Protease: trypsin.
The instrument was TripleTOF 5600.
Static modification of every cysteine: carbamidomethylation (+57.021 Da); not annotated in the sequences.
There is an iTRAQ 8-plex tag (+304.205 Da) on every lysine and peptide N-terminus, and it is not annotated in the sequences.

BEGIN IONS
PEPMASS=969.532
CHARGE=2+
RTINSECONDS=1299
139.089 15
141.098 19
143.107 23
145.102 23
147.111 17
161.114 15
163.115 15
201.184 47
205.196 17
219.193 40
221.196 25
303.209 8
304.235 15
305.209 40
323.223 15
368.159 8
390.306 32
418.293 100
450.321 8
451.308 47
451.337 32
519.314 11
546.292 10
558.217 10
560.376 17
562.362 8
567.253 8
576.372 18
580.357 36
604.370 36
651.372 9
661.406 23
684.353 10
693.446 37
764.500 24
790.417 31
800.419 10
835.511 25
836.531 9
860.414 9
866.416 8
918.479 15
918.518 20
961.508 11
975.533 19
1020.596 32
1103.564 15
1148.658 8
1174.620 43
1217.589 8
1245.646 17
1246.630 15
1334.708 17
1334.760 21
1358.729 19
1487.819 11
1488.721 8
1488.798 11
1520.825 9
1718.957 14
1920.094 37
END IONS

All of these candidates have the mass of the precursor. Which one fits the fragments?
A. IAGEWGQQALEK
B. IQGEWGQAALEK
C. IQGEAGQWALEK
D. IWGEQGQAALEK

The answer is D.

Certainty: 99%
Annotated peaks: whole tag 305.209, a1 390.306, b1 418.293, y1 451.308, y2-H2O 562.362, a2 576.372, y2 580.357, b2 604.370, b3 661.406, y3 693.446, y4 764.500, b4 790.417, y5 835.511, b5 918.479, b6 975.533, y7 1020.596, b7 1103.564, y8 1148.658, b8 1174.620, b9 1245.646, b9 isotope 1246.630, y10 1334.708, b10 1358.729, b11 1487.819, b11 isotope 1488.798, y11 1520.825